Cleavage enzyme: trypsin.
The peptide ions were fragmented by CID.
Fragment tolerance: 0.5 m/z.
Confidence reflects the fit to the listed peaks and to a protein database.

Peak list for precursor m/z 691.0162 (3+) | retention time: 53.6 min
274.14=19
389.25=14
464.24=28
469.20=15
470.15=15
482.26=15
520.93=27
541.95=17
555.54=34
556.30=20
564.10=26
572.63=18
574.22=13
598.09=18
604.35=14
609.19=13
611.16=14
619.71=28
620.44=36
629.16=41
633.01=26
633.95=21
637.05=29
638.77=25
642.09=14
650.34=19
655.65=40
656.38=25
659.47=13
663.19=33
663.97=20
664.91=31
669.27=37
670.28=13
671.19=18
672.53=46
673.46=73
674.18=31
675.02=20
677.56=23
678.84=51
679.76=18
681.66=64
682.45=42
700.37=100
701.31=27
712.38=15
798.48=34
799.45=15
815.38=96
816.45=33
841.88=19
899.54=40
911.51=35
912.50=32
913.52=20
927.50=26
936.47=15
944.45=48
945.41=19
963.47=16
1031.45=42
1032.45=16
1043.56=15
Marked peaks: y2 at 274.14, y3 at 389.25, y6 at 700.37, y7 at 815.38, y8 at 944.45, y9 at 1031.45, b7 at 798.48, b8 at 927.50, b8^2 at 464.24, b9^2 at 520.93, b11^2 at 629.16, b15^2 at 841.88, b16^2 at 899.54, y6 M+1 at 701.31, b7 M+1 at 799.45, y7 M+1 at 816.45, y8 M+1 at 945.41, y9 M+1 at 1032.45
Possible identities:
1. TVKPC(+57.02)LVELSEDPDVDVR | 90%
Elemental formula: C88H147N23O32S; Calculated monoisotopic mass: 2070.0303 Da; Mass error: -1.7 ppm; Explained intensity: 35%; Bond coverage: 8 of 17; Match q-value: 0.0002; Residues whose order the peaks leave open: T1-V7, P13-V15, V17-R18